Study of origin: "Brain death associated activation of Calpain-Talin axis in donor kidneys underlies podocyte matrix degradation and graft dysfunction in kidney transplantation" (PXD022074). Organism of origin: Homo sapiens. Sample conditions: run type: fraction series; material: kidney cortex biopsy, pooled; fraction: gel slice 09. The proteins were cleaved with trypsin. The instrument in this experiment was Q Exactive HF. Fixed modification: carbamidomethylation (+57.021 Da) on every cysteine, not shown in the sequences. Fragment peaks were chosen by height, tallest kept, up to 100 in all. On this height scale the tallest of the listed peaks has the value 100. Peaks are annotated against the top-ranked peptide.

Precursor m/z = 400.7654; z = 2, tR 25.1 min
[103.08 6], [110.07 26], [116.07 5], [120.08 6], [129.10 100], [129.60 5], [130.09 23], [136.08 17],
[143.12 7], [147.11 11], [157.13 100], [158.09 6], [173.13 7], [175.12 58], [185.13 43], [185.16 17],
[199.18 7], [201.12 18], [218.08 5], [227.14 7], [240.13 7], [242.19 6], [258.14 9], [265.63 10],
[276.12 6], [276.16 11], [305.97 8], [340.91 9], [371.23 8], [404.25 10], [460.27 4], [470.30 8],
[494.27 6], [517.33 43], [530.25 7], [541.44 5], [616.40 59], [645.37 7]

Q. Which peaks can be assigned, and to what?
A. 147.11 -> y1+; 276.16 -> y2+; 404.25 -> y3+; 517.33 -> y4+; 616.40 -> y5+; 185.13 -> b2+; 129.10 -> y1-H2O+; 130.09 -> y1-NH3+; 258.14 -> y2-H2O+; 157.13 -> a2+; 242.19 -> internal LK; 371.23 -> internal LKE; 470.30 -> internal VLKE

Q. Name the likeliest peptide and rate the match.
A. ALVLKEK
Estimated confidence: 98%

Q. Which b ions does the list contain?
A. b2.

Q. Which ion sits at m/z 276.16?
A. The peak at m/z 276.16 belongs to y2+, i.e. the last 2 residues (EK), charge 1+.

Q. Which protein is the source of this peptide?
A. RNA polymerase II-associated protein 3 (RPAP3, Q9H6T3), residues 133 to 139.